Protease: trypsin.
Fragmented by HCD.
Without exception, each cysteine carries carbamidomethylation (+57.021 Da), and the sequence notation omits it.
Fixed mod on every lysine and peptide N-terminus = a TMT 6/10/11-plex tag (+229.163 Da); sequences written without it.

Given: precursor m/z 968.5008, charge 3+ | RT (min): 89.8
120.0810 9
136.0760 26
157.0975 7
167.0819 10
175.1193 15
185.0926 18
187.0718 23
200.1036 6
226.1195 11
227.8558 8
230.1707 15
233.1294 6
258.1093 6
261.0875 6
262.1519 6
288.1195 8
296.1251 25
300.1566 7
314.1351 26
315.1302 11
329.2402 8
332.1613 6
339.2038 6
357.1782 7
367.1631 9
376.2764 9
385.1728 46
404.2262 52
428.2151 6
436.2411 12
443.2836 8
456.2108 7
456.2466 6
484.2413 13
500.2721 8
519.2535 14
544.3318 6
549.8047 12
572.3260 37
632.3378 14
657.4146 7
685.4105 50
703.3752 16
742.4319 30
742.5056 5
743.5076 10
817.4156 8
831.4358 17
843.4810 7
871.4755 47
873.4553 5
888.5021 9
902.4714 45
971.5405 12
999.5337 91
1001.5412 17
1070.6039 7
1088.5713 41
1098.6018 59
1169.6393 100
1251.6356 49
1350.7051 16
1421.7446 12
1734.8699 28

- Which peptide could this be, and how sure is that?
  * VNEIGEQVAPSEAVYSVAQALDAASR [confident]

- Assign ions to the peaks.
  {"b_9": 1169.6393, "b_7": 999.5337, "b_8": 1098.6018, "y_4": 404.2262, "b_4": 685.4105, "y_12": 1251.6356, "b_6": 871.4755, "internal APSE": 385.1728, "y_9": 902.4714, "y_11": 1088.5713, "b_3": 572.3260, "b_5": 742.4319, "y_17": 1734.8699, "internal PSE": 314.1351, "immonium Y": 136.0760, "internal PSE-H2O": 296.1251, "internal GE": 187.0718, "internal PS": 185.0926, "y_10": 1001.5412, "y_8": 831.4358, "y_7": 703.3752, "y_13": 1350.7051, "y_1": 175.1193, "intact tag": 230.1707, "y_5": 519.2535, "y_6": 632.3378, "internal PSEAV": 484.2413, "y_14": 1421.7446, "a_7": 971.5405, "internal GEQ": 315.1302, "internal PS-H2O": 167.0819, "internal SEA": 288.1195, "b_2": 443.2836, "b_1": 329.2402, "a_6": 843.4810, "internal PS-CO": 157.0975, "a_8": 1070.6039, "internal NEI": 357.1782, "internal EIG": 300.1566, "a_4": 657.4146, "internal AQ": 200.1036, "a_3": 544.3318, "internal EQ": 258.1093, "y_2": 262.1519, "internal IGEQ": 428.2151}

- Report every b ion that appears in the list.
  b1, b2, b3, b4, b5, b6, b7, b8 and b9.

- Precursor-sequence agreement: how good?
  That is an error of -2.4 ppm, since the calculated m/z is 968.5031.